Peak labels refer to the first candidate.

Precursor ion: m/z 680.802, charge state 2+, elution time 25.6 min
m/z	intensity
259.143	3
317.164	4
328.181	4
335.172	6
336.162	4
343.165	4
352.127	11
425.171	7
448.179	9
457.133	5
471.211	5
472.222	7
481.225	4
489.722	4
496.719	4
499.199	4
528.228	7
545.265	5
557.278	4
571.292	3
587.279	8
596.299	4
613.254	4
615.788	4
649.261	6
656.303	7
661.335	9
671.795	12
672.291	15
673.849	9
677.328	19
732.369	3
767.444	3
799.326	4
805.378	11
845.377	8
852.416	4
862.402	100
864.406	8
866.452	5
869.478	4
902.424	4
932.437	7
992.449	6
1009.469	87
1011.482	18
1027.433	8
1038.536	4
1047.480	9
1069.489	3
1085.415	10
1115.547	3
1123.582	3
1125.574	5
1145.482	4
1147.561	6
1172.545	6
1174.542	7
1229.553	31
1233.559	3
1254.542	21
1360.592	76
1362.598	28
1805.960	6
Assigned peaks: 335.17 (y3 +MGK) | 677.33 (y6 +DQV) | 805.38 (y7 +Q) | 862.40 (y8 +G) | 1009.47 (y9 +F) | 1172.55 (y10 +Y) | 1229.55 (y11 +G) | 352.13 (b3 +MGY) | 499.20 (b4 +F) | 317.16 (y3-H2O) | 545.27 (y5-NH3) | 845.38 (y8-NH3) | 992.45 (y9-NH3) | 496.72 (y9-NH3++) | 671.80 (precursor-H2O++) | 672.29 (precursor-NH3++) | 1360.59 (precursor) | 448.18 (int. FGQD)
Best hit: MGYFGQDQVMGK
Confidence: very high, 99%
Competing matches: none close
Modified residues: none
Calculated monoisotopic mass: 1359.5951 Da
Matched intensity: 58%
From protein: Trimethyllysine dioxygenase (PDIGIT_LOCUS13484, A0A9W4XQW0)
Neutral mass: 1359.589 Da
Residues the ladder does not order: D7-V9, M10-K12

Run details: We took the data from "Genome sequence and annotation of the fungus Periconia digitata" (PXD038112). The origin of the sample is Periconia digitata. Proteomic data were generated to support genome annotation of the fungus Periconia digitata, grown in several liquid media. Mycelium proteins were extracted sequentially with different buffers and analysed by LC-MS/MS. Conditions of this sample: strain: Y3 (CNCM I-4278); material: mycelium. Cleaved with trypsin. Acquisition was done on timsTOF Pro.